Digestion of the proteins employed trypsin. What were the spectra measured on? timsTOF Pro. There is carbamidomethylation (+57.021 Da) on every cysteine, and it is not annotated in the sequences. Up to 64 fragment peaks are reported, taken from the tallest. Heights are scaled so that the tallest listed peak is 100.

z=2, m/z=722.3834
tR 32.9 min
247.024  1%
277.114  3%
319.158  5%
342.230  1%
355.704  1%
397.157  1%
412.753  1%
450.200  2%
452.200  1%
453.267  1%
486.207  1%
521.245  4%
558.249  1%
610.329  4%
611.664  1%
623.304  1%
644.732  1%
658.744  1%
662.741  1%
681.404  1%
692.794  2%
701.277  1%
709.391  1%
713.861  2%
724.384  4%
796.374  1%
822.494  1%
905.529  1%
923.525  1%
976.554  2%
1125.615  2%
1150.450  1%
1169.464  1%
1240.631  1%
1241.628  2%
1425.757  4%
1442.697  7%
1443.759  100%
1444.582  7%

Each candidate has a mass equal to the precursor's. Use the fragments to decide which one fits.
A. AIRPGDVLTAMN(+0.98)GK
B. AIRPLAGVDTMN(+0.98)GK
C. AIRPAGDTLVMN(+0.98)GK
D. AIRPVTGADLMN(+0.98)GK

Final answer: A, AIRPGDVLTAMN(+0.98)GK. Count of matched b and y ions: 9 for A, 4 for B, 4 for C and 4 for D.

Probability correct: 98%
Labelled peaks: 319.158 y3, 450.200 y4, 453.267 b9-H2O 2+, 521.245 y5, 610.329 b6, 681.404 a7, 709.391 b7, 713.861 precursor-NH3 2+, 822.494 b8, 905.529 b9-H2O, 923.525 b9, 976.554 b10-H2O, 1125.615 b11, 1240.631 b12, 1241.628 y12-H2O, 1443.759 precursor